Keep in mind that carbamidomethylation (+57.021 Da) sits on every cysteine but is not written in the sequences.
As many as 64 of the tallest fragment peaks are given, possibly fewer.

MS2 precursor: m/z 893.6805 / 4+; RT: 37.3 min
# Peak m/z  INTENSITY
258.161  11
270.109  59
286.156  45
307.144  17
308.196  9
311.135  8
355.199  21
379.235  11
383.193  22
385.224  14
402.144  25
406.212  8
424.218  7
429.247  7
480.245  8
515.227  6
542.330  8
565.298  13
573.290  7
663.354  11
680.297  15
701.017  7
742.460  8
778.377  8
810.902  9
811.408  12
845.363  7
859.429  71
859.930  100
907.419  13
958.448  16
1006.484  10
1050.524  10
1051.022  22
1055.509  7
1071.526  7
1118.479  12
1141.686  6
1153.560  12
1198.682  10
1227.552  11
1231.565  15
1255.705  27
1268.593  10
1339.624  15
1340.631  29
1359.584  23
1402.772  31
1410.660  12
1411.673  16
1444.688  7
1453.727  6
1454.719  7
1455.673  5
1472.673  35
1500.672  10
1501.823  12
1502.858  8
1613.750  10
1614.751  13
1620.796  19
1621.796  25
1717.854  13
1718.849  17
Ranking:
#1 [Delta:H(2)C(2)]-SQCLSEVERDELPGDLPPLAADFVEDKEVCK, 80%
Neutral mass: 3570.693 Da
Peak identities: 307.144 is y2+ +CK; 406.212 is y3+ +V; 663.354 is y5+ +KE; 778.377 is y6+ +D; 907.419 is y7+ +E; 1006.484 is y8+ +V; 1153.560 is y9+ +F; 1268.593 is y10+ +D; 1339.624 is y11+ +A; 1410.660 is y12+ +A; 1620.796 is y14+ +PL; 810.902 is y14++; 1717.854 is y15+ +P; 859.429 is y15++; 573.290 is y15+++; 1050.524 is y19++; 402.144 is b3+ +[Delta:H(2)C(2)]-SQC; 515.227 is b4+ +L; 1359.584 is b11+; 680.297 is b11++; 1472.673 is b12+ +L; 270.109 is internal-PGD; 308.196 is internal-LPP; 379.235 is internal-PPLA; 383.193 is internal-LPGD; 480.245 is internal-PGDLP; 565.298 is internal-PPLAAD; 811.408 is y14++ iso1; 859.930 is y15++ iso1; 1051.022 is y19++ iso1; 1411.673 is y12+ iso1; 1621.796 is y14+ iso1; 1718.849 is y15+ iso1

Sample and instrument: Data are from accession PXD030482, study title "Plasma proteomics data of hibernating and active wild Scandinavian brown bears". The origin of the sample is Ursus arctos arctos. Sample details: material: blood plasma (EDTA); extract: 50K MWCO filter permeate. Protease for the digest: trypsin. Mass spectrometer: Q Exactive HF. Fragmentation method: HCD.